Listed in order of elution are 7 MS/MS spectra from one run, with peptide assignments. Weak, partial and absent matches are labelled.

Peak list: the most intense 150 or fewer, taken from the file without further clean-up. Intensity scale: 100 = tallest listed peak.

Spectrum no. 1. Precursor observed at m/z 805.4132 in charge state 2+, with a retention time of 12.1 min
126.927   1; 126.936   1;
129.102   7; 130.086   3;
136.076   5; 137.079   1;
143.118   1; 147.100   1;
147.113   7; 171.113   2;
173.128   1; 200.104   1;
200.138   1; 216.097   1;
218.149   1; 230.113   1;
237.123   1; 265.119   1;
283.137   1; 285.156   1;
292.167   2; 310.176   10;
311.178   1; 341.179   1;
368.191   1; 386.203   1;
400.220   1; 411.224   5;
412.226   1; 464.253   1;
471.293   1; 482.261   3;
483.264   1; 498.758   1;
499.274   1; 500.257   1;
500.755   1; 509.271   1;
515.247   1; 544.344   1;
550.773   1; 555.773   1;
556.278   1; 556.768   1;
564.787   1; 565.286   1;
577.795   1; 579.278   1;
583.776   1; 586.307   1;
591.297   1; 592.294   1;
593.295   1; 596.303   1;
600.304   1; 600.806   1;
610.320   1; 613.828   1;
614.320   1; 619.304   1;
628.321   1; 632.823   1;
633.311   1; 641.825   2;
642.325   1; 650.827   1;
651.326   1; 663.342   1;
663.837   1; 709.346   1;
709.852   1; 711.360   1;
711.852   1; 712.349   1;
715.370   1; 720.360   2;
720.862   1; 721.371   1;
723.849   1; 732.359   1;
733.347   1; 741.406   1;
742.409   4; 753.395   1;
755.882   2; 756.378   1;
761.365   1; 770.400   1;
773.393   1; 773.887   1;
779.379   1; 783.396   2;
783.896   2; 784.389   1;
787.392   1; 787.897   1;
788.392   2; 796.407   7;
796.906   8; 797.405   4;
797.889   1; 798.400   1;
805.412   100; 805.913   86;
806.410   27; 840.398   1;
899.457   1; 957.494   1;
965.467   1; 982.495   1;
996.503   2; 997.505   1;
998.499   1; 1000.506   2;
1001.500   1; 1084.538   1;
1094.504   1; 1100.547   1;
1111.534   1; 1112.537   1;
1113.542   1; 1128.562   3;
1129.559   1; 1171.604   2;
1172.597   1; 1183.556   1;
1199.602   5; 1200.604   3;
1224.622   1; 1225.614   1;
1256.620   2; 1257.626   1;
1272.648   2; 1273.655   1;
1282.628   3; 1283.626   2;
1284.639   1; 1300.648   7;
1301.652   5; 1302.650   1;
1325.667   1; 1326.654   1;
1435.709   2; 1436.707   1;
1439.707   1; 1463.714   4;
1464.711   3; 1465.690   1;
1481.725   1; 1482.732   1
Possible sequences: not identified
Neutral mass: 1608.812 Da

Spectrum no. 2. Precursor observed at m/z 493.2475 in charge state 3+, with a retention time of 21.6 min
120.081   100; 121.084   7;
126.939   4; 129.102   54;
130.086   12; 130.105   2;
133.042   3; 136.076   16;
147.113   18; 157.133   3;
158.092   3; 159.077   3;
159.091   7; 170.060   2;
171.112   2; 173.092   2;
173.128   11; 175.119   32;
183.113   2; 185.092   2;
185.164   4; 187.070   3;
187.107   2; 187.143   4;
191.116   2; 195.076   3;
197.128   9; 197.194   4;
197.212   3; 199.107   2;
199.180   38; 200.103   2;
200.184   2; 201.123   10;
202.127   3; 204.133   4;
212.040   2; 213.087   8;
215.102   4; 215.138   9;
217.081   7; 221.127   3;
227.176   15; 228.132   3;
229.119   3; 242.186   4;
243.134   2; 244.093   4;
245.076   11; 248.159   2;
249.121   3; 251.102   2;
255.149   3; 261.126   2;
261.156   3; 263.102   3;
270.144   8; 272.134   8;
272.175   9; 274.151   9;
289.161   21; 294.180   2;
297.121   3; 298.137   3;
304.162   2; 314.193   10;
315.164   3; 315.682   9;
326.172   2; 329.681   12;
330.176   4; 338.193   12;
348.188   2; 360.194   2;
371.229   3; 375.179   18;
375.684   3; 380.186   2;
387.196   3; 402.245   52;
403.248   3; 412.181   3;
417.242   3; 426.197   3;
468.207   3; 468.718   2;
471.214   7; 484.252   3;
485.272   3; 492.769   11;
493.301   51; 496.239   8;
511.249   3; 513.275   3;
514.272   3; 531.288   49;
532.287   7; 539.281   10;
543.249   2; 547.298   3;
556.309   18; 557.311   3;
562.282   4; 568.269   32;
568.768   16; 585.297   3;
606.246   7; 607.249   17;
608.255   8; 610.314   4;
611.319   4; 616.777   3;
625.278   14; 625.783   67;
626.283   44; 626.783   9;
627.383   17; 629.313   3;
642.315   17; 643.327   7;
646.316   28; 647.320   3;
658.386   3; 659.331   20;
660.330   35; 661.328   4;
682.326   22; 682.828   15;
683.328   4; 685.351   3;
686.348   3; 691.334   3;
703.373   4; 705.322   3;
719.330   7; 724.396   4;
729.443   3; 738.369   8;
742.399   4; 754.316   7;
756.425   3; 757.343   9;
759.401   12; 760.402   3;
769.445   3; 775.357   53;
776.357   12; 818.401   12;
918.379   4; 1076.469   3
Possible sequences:
* LLDSIADSDRSER selected as M+1 (highly likely)
Calculated monoisotopic mass: 1475.7216 Da | Intensity explained: 23% | Bonds covered: 8 of 12 | Neutral mass: 1476.721 Da (M+1 peak) | Residues the ladder does not order: S4-I5, A6-D7, S8-D9, R10-S11
Fragment ions: 175.119 [y1], 304.162 [y2], 547.298 [y4], 274.151 [y4++], 375.179 [y6++], 468.207 [y8++], 568.269 [y10++], 625.783 [y11++], 682.326 [y12++], 227.176 [b2], 158.092 [y1-NH3], 616.777 [y11-H2O++], 199.180 [a2], 200.184 [a2 M+1], 375.684 [y6++ M+1], 568.768 [y10++ M+1], 626.283 [y11++ M+1], 626.783 [y11++ M+2], 682.828 [y12++ M+1], 683.328 [y12++ M+2]
Another precursor seems to contribute: M(+15.99)RAAC(+57.02)LIDEVQR, 3+, precursor 493.25. Ions: 402.245 [y3], 531.288 [y4], 606.246 [b5], 646.316 [y5], 719.330 [b6], 759.401 [y6]

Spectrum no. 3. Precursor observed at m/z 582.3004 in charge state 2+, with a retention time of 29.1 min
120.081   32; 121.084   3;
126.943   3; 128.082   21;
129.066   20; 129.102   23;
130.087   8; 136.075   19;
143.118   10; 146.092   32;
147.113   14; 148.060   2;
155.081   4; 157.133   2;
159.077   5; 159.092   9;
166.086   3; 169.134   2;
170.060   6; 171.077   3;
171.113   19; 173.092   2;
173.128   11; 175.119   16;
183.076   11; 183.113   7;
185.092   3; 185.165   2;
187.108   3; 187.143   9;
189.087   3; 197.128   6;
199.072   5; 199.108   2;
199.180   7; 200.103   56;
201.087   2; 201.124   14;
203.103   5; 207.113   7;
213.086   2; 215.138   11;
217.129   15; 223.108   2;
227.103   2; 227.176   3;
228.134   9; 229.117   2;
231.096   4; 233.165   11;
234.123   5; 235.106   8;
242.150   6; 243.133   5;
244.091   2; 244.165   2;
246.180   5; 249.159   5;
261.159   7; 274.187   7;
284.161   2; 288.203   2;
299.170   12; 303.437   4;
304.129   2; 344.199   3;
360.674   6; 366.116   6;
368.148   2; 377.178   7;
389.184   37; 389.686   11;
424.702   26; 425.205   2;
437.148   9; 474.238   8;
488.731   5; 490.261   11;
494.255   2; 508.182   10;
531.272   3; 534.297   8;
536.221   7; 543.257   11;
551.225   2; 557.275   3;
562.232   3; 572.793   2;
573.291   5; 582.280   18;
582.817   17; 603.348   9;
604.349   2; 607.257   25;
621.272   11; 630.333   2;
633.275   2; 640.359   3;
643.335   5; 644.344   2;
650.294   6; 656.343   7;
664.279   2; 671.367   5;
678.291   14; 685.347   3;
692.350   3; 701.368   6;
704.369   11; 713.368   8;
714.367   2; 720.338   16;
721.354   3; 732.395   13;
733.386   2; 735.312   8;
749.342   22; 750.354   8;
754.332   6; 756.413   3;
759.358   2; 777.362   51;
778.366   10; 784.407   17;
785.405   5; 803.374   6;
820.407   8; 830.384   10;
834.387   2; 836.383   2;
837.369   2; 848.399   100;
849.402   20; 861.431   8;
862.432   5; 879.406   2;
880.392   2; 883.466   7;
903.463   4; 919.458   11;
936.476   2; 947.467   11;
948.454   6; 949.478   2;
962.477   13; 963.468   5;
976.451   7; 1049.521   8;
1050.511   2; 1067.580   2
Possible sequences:
* LSTEEIISDR selected as M+1 (highly likely)
Calculated monoisotopic mass: 1161.5877 Da | Intensity explained: 10% | Bonds covered: 8 of 9 | Neutral mass: 1162.586 Da (M+1 peak) | Residues the ladder does not order: S8-D9
Fragment ions: 175.119 [y1], 377.178 [y3], 490.261 [y4], 603.348 [y5], 732.395 [y6], 861.431 [y7], 962.477 [y8], 1049.521 [y9], 201.124 [b2], 183.113 [b2-H2O], 284.161 [b3-H2O], 173.128 [a2], 572.793 [precursor-H2O++], 573.291 [precursor-NH3++], 604.349 [y5 M+1], 862.432 [y7 M+1]

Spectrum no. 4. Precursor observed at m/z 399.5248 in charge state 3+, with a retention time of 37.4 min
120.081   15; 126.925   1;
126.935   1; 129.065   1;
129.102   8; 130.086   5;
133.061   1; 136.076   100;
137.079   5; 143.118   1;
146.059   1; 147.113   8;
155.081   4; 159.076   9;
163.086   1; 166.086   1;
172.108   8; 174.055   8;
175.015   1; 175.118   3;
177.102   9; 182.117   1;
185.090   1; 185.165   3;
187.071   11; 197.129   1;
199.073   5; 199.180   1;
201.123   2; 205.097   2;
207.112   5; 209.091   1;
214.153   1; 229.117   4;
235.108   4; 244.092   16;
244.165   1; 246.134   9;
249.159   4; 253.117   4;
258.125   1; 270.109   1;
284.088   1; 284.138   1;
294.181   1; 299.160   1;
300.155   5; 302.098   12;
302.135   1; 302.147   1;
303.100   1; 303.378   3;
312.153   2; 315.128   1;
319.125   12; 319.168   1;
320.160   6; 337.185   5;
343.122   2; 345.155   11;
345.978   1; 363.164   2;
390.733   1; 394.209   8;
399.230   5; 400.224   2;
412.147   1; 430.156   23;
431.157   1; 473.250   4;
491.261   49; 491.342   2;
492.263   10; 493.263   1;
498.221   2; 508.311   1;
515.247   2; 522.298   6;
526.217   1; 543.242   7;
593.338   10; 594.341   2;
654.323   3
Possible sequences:
* DADQIYPGW(+3.99)K (highly likely)
Calculated monoisotopic mass: 1195.5510 Da | Precursor mass error: +1.3 ppm | Intensity explained: 67% | Bonds covered: 8 of 9 | Neutral mass: 1195.553 Da | Residues the ladder does not order: D1-A2
Fragment ions: 147.113 [y1], 337.185 [y2], 394.209 [y3], 491.261 [y4], 246.134 [y4++], 654.323 [y5], 299.160 [y7+++], 187.071 [b2], 302.098 [b3], 430.156 [b4], 543.242 [b5], 129.102 [y1-H2O], 130.086 [y1-NH3], 320.160 [y2-NH3], 473.250 [y4-H2O], 284.088 [b3-H2O], 412.147 [b4-H2O], 526.217 [b5-NH3], 159.076 [a2], 515.247 [a5], 155.081 [internal PG], 244.092 [internal DQ], 315.128 [internal ADQ], 345.155 [internal PGW(+3.99)], 136.076 [Y immonium], 137.079 [Y immonium M+1], 303.100 [b3 M+1], 431.157 [b4 M+1], 492.263 [y4 M+1], 493.263 [y4 M+2]

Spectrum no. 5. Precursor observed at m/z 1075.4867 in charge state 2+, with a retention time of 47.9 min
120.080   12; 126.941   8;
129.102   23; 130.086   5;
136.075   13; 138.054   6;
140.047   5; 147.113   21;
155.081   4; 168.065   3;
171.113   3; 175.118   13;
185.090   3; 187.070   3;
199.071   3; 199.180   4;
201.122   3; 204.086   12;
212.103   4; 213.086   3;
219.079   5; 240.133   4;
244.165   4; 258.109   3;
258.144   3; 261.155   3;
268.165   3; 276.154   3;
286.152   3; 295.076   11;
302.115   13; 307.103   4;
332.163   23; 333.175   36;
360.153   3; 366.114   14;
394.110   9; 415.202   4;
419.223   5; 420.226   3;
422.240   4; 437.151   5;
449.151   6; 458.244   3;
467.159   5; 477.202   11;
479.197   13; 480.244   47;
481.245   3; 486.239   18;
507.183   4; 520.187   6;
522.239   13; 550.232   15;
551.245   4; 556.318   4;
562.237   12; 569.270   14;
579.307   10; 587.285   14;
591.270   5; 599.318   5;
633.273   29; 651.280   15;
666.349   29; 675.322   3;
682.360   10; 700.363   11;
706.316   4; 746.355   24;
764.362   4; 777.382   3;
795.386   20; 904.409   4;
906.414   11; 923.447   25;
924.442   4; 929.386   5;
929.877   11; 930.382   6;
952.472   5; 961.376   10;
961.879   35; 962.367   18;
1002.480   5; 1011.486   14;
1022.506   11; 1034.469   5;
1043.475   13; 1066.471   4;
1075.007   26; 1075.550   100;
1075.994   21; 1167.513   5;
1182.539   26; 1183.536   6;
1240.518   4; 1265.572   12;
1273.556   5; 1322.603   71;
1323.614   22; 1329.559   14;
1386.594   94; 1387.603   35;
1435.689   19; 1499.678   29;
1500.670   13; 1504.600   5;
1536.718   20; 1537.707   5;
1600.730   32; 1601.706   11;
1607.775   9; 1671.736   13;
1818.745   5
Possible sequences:
* LAMM(+31.99)ATIGM(+15.99)C(+57.02)VQESVFGEK (more likely than not)
* LAM(+31.99)MATIGM(+15.99)C(+57.02)VQESVFGEK (less likely)
Positional isomers that this scan does not fully resolve.
Neutral mass: 2148.959 Da
Fragment ions for the leading candidate: 147.113 [y1], 276.154 [y2], 333.175 [y3], 480.244 [y4], 579.307 [y5], 666.349 [y6], 795.386 [y7], 923.447 [y8], 1022.506 [y9], 1182.539 [y10], 1329.559 [y11], 1386.594 [y12], 1499.678 [y13], 1600.730 [y14], 1671.736 [y15], 479.197 [b4], 550.232 [b5], 651.280 [b6], 764.362 [b7], 129.102 [y1-H2O], 130.086 [y1-NH3], 258.144 [y2-H2O], 777.382 [y7-H2O], 906.414 [y8-NH3], 1265.572 [y11-CH4SO], 1322.603 [y12-CH4SO], 1435.689 [y13-CH4SO], 1536.718 [y14-CH4SO], 633.273 [b6-H2O], 746.355 [b7-H2O], 522.239 [a5], 1043.475 [precursor-CH4SO++], 1066.471 [precursor-H2O++], 171.113 [internal IG], 187.070 [internal GE], 258.109 [internal QE], 295.076 [internal MM(+31.99)], 366.114 [internal AMM(+31.99)], 437.151 [internal AMM(+31.99)A], 467.159 [internal MM(+31.99)AT], 120.080 [F immonium], 481.245 [y4 M+1], 1183.536 [y10 M+1], 1323.614 [y12-CH4SO M+1], 1387.603 [y12 M+1], 1500.670 [y13 M+1]

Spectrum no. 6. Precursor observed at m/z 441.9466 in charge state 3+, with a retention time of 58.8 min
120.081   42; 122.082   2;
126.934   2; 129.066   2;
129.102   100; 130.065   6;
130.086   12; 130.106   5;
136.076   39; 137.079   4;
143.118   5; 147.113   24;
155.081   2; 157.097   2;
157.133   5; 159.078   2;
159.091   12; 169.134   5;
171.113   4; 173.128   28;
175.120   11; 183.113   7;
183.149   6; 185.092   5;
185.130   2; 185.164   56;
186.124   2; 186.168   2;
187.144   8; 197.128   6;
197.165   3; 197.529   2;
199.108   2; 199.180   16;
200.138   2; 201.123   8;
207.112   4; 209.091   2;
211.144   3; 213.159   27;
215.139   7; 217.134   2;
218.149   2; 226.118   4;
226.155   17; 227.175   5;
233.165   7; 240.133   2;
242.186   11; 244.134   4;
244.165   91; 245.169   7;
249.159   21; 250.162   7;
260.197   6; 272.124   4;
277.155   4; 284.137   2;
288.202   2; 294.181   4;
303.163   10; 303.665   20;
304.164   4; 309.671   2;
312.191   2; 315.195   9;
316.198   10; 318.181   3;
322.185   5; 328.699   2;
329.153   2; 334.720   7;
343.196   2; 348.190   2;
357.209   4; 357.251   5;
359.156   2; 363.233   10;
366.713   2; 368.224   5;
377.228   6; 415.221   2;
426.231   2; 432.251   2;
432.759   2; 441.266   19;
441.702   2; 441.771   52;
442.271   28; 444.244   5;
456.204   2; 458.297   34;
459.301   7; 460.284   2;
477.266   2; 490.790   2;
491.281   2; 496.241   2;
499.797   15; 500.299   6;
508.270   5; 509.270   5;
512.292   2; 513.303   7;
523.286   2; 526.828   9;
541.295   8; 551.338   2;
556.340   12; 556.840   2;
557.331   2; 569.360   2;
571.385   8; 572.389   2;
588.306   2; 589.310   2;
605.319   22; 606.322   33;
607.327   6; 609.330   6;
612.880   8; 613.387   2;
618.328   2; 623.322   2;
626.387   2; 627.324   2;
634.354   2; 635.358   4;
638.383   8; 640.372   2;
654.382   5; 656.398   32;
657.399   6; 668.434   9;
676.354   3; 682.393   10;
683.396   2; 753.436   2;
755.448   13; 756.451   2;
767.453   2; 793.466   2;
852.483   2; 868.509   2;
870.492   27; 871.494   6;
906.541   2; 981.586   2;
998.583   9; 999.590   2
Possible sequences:
* VLLKDSPITLPK (more likely than not)
Neutral mass: 1322.818 Da
Fragment ions: 147.113 [y1], 244.165 [y2], 357.251 [y3], 458.297 [y4], 571.385 [y5], 668.434 [y6], 334.720 [y6++], 870.492 [y8], 998.583 [y9], 499.797 [y9++], 556.340 [y10++], 612.880 [y11++], 213.159 [b2], 569.360 [b5], 656.398 [b6], 328.699 [b6++], 377.228 [b7++], 129.102 [y1-H2O], 130.086 [y1-NH3], 226.155 [y2-H2O], 852.483 [y8-H2O], 490.790 [y9-H2O++], 491.281 [y9-NH3++], 638.383 [b6-H2O], 368.224 [b7-H2O++], 185.164 [a2], 294.181 [internal PIT-H2O], 312.191 [internal PIT], 444.244 [internal LKDS], 130.106 [y1-H2O M+1], 186.168 [a2 M+1], 245.169 [y2 M+1], 459.301 [y4 M+1], 500.299 [y9++ M+1], 556.840 [y10++ M+1], 572.389 [y5 M+1], 613.387 [y11++ M+1], 657.399 [b6 M+1], 871.494 [y8 M+1], 999.590 [y9 M+1]

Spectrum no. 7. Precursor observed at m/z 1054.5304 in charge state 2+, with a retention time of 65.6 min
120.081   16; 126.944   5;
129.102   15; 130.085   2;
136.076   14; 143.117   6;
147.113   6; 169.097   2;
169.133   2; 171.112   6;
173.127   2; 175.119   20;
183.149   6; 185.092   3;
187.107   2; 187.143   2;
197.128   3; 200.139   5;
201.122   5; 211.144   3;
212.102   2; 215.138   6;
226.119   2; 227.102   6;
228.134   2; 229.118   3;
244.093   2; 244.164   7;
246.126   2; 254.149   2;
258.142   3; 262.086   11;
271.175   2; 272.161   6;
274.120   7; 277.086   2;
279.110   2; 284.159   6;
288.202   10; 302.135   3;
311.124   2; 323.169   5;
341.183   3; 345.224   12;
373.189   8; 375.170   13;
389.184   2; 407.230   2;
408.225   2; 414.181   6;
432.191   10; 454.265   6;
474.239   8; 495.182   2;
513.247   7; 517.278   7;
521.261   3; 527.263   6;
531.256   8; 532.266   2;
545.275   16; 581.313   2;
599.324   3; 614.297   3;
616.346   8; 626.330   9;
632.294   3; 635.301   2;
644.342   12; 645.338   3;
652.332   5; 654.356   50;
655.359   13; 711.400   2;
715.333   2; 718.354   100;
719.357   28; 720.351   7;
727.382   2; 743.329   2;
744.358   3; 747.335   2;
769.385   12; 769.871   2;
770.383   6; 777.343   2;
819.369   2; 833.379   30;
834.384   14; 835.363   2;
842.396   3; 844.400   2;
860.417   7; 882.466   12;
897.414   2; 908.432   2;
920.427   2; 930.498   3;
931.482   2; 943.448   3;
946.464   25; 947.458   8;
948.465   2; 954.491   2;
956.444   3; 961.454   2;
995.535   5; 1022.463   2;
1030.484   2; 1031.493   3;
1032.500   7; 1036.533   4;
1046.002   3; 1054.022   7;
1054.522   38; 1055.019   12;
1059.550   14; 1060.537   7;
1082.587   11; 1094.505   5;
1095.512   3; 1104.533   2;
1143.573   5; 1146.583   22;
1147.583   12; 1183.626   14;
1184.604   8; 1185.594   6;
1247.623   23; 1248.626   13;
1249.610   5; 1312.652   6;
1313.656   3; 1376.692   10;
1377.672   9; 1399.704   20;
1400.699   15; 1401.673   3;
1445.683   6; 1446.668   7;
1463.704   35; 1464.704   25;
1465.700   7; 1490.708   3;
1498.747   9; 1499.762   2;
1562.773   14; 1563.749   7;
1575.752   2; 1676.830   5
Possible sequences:
* GITC(+57.02)LVSETSLLDPM(+15.99)EGIR selected as M+1 (highly likely)
Calculated monoisotopic mass: 2106.0337 Da | Intensity explained: 70% | Bonds covered: 14 of 18 | Neutral mass: 2107.046 Da (M+1 peak) | Residues the ladder does not order: G1-I2, S7-E8, P14-E16
Fragment ions: 175.119 [y1], 288.202 [y2], 345.224 [y3], 718.354 [y6], 833.379 [y7], 946.464 [y8], 1059.550 [y9], 1146.583 [y10], 1247.623 [y11], 1463.704 [y13], 1562.773 [y14], 171.112 [b2], 272.161 [b3], 432.191 [b4], 545.275 [b5], 644.342 [b6], 860.417 [b8], 271.175 [y2-NH3], 654.356 [y6-CH4SO], 769.385 [y7-CH4SO], 882.466 [y8-CH4SO], 1082.587 [y10-CH4SO], 1183.626 [y11-CH4SO], 1399.704 [y13-CH4SO], 1445.683 [y13-H2O], 1446.668 [y13-NH3], 254.149 [b3-H2O], 414.181 [b4-H2O], 527.263 [b5-H2O], 626.330 [b6-H2O], 943.448 [b9-H2O], 1030.484 [b10-H2O], 1143.573 [b11-H2O], 143.117 [a2], 244.164 [a3], 517.278 [a5], 616.346 [a6], 1054.022 [precursor++], 169.097 [internal VS-H2O], 173.127 [internal SL-CO], 187.107 [internal VS], 187.143 [internal IT-CO], 197.128 [internal IT-H2O], 201.122 [internal SL], 215.138 [internal IT], 229.118 [internal LD], 246.126 [internal C(+57.02)L-CO], 262.086 [internal TC(+57.02)], 274.120 [internal C(+57.02)L], 277.086 [internal M(+15.99)E], 373.189 [internal C(+57.02)LV], 375.170 [internal ITC(+57.02)], 474.239 [internal TC(+57.02)LV], 655.359 [y6-CH4SO M+1], 719.357 [y6 M+1], 770.383 [y7-CH4SO M+1], 834.384 [y7 M+1], 1031.493 [b10-H2O M+1], 1054.522 [precursor++ M+1], 1055.019 [precursor++ M+2], 1147.583 [y10 M+1], 1248.626 [y11 M+1], 1400.699 [y13-CH4SO M+1], 1464.704 [y13 M+1], 1465.700 [y13 M+2]

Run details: Peptides were produced with trypsin as the protease. The experiment used HCD for fragmentation.